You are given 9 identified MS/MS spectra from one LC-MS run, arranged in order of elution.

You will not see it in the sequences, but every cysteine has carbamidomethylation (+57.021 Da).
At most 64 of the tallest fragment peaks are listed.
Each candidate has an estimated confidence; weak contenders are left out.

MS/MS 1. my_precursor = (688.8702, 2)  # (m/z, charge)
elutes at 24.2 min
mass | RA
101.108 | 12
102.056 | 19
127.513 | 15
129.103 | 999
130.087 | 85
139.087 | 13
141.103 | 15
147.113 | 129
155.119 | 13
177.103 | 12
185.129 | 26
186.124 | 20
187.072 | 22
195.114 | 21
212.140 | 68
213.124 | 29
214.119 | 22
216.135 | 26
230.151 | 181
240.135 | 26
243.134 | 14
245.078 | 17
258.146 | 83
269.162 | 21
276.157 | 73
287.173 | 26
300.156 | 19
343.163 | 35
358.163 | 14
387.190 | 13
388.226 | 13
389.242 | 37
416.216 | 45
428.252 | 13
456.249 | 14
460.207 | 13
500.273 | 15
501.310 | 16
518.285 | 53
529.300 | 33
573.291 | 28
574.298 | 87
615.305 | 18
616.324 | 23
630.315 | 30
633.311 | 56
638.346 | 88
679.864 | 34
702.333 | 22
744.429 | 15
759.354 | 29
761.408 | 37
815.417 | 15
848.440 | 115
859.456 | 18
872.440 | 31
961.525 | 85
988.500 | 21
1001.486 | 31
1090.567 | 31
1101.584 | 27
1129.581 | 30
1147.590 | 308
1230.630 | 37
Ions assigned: y(1) +K 147.113, y(2) +E 276.157, y(3) +L 389.242, y(4) +E 518.285, y(5) +D 633.311, y(6) +K 761.408, y(7) +S 848.440, y(8) +L 961.525, y(9) +E 1090.567, y(10) +G 1147.590, y(10)^2 574.298, y(11)^2 +K 638.346, b(2) +TK 230.151, b(3) +G 287.173, b(4) +E 416.216, b(5) +L 529.300, b(7) +SK 744.429, b(8) +D 859.456, b(9) +E 988.500, b(10) +L 1101.584, b(11) +E 1230.630, y(1)-H2O 129.103, y(1)-NH3 130.087, y(2)-H2O 258.146, y(4)-H2O 500.273, y(5)-H2O 615.305, y(10)-H2O 1129.581, b(2)-H2O 212.140, b(2)-NH3 213.124, b(3)-H2O 269.162, b(6)-NH3^2 300.156, parent-H2O^2 679.864, int KG 186.124, int GE 187.072, int SK 216.135, int EL 243.134, int DE 245.078, int DEL 358.163, int GELS 387.190, int KGEL 428.252, int SKDE 460.207, imm K 101.108, imm E 102.056
Call: TKGELSKDELEK
Confidence: 0.99
Molecular formula: C58H101N15O23; Bond coverage: 11 of 11; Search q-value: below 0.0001

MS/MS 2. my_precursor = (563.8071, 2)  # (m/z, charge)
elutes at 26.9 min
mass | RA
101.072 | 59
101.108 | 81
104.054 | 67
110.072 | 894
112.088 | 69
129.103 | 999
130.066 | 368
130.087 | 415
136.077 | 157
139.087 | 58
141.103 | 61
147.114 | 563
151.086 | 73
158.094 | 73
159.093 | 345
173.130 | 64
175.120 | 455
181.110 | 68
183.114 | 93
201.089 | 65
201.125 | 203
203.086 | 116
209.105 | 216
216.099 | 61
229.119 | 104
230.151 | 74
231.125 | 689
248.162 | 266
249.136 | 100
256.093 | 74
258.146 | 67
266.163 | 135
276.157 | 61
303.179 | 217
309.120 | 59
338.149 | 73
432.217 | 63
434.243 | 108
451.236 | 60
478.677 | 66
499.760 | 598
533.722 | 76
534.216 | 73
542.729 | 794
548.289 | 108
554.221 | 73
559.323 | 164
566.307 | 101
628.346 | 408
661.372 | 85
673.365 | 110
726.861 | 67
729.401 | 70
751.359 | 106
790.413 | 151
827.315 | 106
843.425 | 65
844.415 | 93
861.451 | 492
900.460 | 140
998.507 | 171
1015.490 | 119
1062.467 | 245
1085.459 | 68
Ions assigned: y(1) +K 147.114, y(2) +T 248.162, y(3) +W 434.243, y(4) +N 548.289, y(5) +L 661.372, y(6) +E 790.413, y(7) +A 861.451, y(8) +H 998.507, y(8)^2 499.760, b(2) +KH 266.163, y(1)-H2O 129.103, y(1)-NH3 130.087, y(2)-H2O 230.151, b(2)-NH3 249.136, a(1) 101.108, int HAE 338.149, int HAEL 451.236, imm H 110.072, imm W 159.093
Call: KHAELNWTK
Confidence: 0.99
Molecular formula: C51H79N15O14; Bond coverage: 8 of 8; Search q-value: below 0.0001

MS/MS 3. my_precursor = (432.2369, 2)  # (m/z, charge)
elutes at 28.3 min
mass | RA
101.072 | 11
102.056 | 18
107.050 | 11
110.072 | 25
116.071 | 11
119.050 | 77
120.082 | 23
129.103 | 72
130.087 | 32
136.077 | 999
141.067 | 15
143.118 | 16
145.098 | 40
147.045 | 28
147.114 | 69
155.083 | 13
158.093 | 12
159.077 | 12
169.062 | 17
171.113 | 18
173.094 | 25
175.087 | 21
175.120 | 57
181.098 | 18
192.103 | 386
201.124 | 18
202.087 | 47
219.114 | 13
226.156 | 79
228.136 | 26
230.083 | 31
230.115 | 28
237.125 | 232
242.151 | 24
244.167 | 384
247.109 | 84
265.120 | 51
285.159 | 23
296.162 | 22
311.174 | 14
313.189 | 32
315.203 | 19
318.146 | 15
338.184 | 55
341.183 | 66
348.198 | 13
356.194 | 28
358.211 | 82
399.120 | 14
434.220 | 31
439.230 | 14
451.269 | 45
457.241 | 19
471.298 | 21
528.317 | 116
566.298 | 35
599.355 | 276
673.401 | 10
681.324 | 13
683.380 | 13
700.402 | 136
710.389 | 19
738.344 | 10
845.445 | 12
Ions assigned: y(1) +K 147.114, y(2) +P 244.167, y(3) +N 358.211, y(4) +L 471.298, y(5) +G 528.317, y(6) +A 599.355, y(7) +T 700.402, b(2) +YT 265.120, y(1)-H2O 129.103, y(1)-NH3 130.087, y(2)-H2O 226.156, y(3)-NH3 341.183, y(7)-NH3 683.380, b(2)-H2O 247.109, b(3)-H2O 318.146, a(2) 237.125, int GL-CO 143.118, int TA-CO 145.098, int TA-H2O 155.083, int GL 171.113, int TA 173.094, int LN 228.136, int TAG 230.115, int AGL 242.151, int GLN 285.159, int AGLN 356.194, imm Y 136.077
Call: YTAGLNPK
Confidence: 0.99
Molecular formula: C39H62N10O12; Bond coverage: 7 of 7; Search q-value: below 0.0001

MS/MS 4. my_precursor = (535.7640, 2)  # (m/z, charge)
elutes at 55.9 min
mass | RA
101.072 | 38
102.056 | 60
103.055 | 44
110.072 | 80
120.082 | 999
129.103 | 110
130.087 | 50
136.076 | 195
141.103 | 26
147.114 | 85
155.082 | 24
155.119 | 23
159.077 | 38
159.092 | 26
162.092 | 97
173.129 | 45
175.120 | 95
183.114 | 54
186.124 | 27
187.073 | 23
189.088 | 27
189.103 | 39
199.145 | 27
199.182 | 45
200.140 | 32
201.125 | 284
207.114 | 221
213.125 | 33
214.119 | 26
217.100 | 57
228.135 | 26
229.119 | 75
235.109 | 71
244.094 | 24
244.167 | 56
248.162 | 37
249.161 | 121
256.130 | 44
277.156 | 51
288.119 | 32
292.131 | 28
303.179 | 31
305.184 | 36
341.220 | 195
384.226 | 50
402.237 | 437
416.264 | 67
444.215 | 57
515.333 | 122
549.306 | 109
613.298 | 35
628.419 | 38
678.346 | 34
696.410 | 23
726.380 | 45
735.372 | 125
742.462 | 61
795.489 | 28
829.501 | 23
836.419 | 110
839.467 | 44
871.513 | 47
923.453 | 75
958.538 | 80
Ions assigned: y(1) +K 147.114, y(2) +T 248.162, y(3) +G 305.184, y(4) +P 402.237, y(5) +F 549.306, y(6) +E 678.346, y(7) +G 735.372, y(8) +T 836.419, y(9) +S 923.453, b(2) +FS 235.109, y(1)-H2O 129.103, y(1)-NH3 130.087, y(4)-H2O 384.226, b(2)-H2O 217.100, a(2) 207.114, int PG 155.082, int TG 159.077, int GE 187.073, int ST 189.088, int PGT 256.130, int TGE 288.119, imm E 102.056, imm F 120.082
Call: FSTGEFPGTK
Confidence: 0.99
Molecular formula: C49H71N11O16; Bond coverage: 9 of 9; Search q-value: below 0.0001
Probable second peptide in the scan: LSENIVIQR/2 at m/z 536.31, with y(1) 175.120, b(2) 201.125, y(2) 303.179, y(3) 416.264, y(4) 515.333, y(5) 628.419, y(6) 742.462, y(8) 958.538

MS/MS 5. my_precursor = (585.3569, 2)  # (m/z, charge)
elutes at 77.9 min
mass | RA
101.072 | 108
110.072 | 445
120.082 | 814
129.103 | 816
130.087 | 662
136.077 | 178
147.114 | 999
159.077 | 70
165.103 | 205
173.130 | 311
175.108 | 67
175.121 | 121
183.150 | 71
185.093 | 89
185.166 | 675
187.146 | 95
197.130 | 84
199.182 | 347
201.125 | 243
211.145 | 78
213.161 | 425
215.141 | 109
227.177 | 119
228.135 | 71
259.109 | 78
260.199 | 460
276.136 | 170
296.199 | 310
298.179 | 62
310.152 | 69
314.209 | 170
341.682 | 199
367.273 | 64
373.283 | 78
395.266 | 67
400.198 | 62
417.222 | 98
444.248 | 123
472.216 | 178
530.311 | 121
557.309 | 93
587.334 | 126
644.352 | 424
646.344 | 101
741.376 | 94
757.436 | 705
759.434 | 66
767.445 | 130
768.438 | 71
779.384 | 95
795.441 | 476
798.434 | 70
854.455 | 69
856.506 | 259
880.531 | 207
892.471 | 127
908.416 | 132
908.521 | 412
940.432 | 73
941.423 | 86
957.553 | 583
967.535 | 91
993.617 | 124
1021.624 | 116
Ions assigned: y(1) +R 175.121, y(3) +NQ 417.222, y(4) +L 530.311, y(5) +N 644.352, y(6) +I 757.436, y(7) +V 856.506, y(8) +T 957.553, b(2) +VL 213.161, b(3) +T 314.209, y(3)-NH3 400.198, b(3)-H2O 296.199, b(4)-H2O 395.266, a(2) 185.166, imm Q 101.072
Call: VLTVINLNQR
Confidence: 0.99
Molecular formula: C51H92N16O15; Bond coverage: 7 of 9; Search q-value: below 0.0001

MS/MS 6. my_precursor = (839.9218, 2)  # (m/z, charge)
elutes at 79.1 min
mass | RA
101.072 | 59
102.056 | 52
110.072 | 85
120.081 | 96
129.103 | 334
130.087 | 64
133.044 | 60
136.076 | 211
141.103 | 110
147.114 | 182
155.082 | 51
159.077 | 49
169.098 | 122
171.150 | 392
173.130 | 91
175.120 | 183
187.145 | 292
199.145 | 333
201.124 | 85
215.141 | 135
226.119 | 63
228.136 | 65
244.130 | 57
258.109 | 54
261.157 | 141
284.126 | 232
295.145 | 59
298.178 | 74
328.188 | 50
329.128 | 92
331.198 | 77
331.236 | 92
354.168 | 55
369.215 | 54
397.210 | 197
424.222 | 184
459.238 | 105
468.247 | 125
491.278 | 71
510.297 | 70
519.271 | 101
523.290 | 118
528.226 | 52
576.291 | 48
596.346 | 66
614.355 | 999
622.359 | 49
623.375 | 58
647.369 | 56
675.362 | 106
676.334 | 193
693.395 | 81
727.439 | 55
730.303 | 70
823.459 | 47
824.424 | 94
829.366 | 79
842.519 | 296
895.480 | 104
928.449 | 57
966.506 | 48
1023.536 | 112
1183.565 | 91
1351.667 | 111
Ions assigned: y(1) +K 147.114, y(2) +N 261.157, y(3) +Y 424.222, y(4) +V 523.290, y(5) +V 622.359, y(6) +A 693.395, y(8) +AM 895.480, y(9) +A 966.506, y(10) +G 1023.536, y(11) +C 1183.565, y(13) +PA 1351.667, y(13)^2 676.334, b(2) +VV 199.145, b(3) +E 328.188, y(1)-H2O 129.103, y(1)-NH3 130.087, y(2)-NH3 244.130, a(2) 171.150, int PAC 329.128, int VEPA 397.210, int PACGAA 528.226, imm E 102.056, imm C(cam) 133.044, imm Y 136.076
Call: VVEPACGAAMAVVYNK
Confidence: 0.99
Molecular formula: C73H119N19O22S2; Bond coverage: 12 of 15; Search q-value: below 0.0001

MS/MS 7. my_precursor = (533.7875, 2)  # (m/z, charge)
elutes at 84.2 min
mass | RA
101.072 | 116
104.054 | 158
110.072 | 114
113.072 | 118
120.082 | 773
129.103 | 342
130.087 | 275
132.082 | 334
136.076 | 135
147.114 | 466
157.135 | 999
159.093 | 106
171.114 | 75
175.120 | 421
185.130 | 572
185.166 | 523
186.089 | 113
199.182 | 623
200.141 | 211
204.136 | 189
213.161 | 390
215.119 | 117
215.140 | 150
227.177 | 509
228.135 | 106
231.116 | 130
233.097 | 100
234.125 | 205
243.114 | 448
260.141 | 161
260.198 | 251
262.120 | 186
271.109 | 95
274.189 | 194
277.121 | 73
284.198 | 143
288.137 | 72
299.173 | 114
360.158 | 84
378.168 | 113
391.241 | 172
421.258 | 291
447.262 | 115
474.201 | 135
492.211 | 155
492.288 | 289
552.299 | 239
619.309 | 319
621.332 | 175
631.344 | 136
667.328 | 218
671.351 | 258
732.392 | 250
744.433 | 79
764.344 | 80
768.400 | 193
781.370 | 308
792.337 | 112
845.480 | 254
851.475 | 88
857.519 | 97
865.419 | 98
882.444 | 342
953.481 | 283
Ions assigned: y(1) +K 147.114, y(2) +I 260.198, y(3) +M 391.241, y(4) +T 492.288, y(5) +E 621.332, y(6) +F 768.400, y(7) +N 882.444, y(8) +A 953.481, b(2) +LA 185.130, b(3) +N 299.173, y(1)-H2O 129.103, y(1)-NH3 130.087, y(7)-NH3 865.419, a(2) 157.135, int FET-H2O 360.158, int FET 378.168, int NFET 492.211, imm M 104.054, imm F 120.082
Call: LANFETMIK
Confidence: 0.99
Molecular formula: C48H79N11O14S; Bond coverage: 8 of 8; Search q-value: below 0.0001

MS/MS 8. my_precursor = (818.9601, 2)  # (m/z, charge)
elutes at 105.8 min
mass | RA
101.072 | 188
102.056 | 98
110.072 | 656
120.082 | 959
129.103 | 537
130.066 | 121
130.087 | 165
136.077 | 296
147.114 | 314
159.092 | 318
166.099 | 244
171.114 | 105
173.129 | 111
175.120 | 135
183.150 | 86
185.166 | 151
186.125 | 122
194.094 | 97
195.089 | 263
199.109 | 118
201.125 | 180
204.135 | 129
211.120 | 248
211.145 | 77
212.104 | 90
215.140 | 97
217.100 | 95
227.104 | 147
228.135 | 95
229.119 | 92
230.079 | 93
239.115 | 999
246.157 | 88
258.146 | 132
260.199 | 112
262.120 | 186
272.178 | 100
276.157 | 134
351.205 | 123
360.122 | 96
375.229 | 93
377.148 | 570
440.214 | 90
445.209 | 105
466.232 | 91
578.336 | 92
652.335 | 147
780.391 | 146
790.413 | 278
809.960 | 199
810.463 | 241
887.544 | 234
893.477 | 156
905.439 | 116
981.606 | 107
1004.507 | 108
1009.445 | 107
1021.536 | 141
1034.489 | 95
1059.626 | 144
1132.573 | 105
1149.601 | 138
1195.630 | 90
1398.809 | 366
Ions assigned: y(1) +K 147.114, y(2) +L 260.199, y(5) +NGF 578.336, y(8) +PIV 887.544, y(10) +TA 1059.626, y(13) +PEI 1398.809, b(2) +HT 239.115, y(1)-H2O 129.103, y(1)-NH3 130.087, a(2) 211.120, parent-H2O^2 809.960, imm E 102.056, imm H 110.072, imm F 120.082, parent-H2O^2 iso1 810.463
Call: HTPEITAPIVNGFLK
Confidence: 0.90
Molecular formula: C76H121N19O21; Bond coverage: 6 of 14; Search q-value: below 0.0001
Probable second peptide in the scan: KDTSSASTSGSINWEDPNLDFGK/3 at m/z 819.38, with y(2) 204.135, y(3) 351.205, y(4) 466.232, y(7) 790.413, y(8) 905.439, b(11) 1009.445, y(9) 1034.489

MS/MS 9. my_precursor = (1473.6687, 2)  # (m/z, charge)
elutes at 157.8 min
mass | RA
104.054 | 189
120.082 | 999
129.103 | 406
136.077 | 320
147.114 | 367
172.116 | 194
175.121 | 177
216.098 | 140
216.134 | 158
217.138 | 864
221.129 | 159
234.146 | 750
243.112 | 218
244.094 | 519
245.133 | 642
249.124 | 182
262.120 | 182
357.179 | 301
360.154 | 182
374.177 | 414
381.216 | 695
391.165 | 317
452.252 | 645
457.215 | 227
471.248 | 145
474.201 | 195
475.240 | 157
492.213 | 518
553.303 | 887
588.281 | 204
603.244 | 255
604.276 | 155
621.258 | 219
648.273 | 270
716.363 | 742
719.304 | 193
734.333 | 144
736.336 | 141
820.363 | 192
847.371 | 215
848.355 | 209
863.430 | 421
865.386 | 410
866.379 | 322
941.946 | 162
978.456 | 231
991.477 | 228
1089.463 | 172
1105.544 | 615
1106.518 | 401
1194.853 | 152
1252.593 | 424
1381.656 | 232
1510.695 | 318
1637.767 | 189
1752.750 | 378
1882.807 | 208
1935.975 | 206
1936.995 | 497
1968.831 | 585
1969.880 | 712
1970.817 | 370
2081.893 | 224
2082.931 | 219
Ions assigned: y(1) +K 147.114, y(2) +S 234.146, y(3) +F 381.216, y(4) +A 452.252, y(5) +T 553.303, y(6) +Y 716.363, y(7) +F 863.430, y(8) +Q 991.477, y(9) +N 1105.544, y(10) +F 1252.593, y(13) +QEQ 1637.767, b(2) +MI 245.133, b(3) +E 374.177, b(6) +TFN 736.336, b(7) +E 865.386, b(8) +I 978.456, y(1)-H2O 129.103, y(2)-H2O 216.134, b(4)-H2O 457.215, b(5)-H2O 604.276, b(6)-NH3 719.304, b(7)-H2O 847.371, b(7)-NH3 848.355, a(2) 217.138, int NE-CO 216.098, int TF-CO 221.129, int NQ 243.112, int NE 244.094, int TF 249.124, int FN 262.120, int NEI 357.179, int FNE 391.165, int ETFN 492.213, imm M 104.054, imm F 120.082, imm Y 136.077
Call: MIETFNEISEDQEQFNQFYTAFSK
Confidence: 0.99
Molecular formula: C132H188N30O45S; Bond coverage: 16 of 23; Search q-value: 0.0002

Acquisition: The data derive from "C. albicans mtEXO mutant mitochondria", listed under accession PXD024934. Species: Candida albicans. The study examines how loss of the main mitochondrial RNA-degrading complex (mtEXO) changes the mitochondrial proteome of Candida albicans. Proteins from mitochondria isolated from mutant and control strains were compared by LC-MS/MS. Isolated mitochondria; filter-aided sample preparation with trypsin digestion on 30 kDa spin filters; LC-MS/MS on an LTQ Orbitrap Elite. Sample details: material: isolated mitochondria; extract: FASP trypsin digest. Proteins were proteolysed with trypsin. Spectra were acquired by HCD fragmentation; the instrument was LTQ Orbitrap Elite.